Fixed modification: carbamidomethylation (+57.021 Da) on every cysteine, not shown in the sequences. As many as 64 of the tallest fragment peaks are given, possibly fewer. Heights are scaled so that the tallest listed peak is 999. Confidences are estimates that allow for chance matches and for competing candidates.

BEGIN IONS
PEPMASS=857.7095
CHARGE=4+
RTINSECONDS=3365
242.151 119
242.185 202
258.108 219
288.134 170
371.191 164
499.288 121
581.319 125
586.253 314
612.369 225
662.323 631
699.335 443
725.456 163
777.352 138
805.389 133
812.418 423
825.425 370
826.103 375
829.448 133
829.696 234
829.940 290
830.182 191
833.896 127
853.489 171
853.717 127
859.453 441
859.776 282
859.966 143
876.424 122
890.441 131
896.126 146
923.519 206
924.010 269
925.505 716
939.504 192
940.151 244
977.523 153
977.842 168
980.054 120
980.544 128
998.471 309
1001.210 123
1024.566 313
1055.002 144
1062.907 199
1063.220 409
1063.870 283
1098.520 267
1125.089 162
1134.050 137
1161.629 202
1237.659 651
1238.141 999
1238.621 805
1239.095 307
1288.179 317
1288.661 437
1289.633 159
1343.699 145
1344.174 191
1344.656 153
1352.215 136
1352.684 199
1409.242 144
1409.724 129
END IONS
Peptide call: LKGEALLQTPECEIKEEGKIHVLILHNCR
Match confidence: near certain
Next best: none in contention
Mass error: -0.8 ppm | Explained intensity: 38% | From protein: Titin (Ttn, A2ASS6) | Position in protein: 13930-13958 | Protein's organism: Mus musculus | Observed mass: 3426.809 Da | Order taken from the database: L1-K2, G3-A5, P10-E13, E16-I20, H26-R29
Interpreted peaks: 242.15 is int. LQ, 242.19 is b2, 258.11 is int. GEA, 371.19 is int. GEAL, 499.29 is b5, 581.32 is y9++, 586.25 is y4, 612.37 is b6, 662.32 is b12-NH3++, 699.34 is y5, 725.46 is b7, 812.42 is y6, 825.43 is y20+++, 859.45 is y14++, 923.52 is y15++, 925.51 is y7, 939.50 is y23+++, 980.05 is y16++, 1024.57 is y8, 1125.09 is b20-H2O++, 1161.63 is y9, 1288.18 is y21++

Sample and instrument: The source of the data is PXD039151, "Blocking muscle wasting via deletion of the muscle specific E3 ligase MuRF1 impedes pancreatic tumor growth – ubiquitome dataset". organism=Mus musculus. Tibialis anterior muscles pooled per group (3-6 mice), proteins extracted and trypsin digested, diGly (K-ε-GG) peptides enriched with the PTMScan Ubiquitin Remnant Motif kit, LC-MS/MS on Orbitrap Fusion Lumos. Sample details: material: tibialis anterior muscle (pooled); extract: diGly (K-ε-GG) ubiquitin remnant peptide enrichment. The enzyme used for digestion was trypsin. MS2 spectra: HCD, acquired on Orbitrap Fusion Lumos.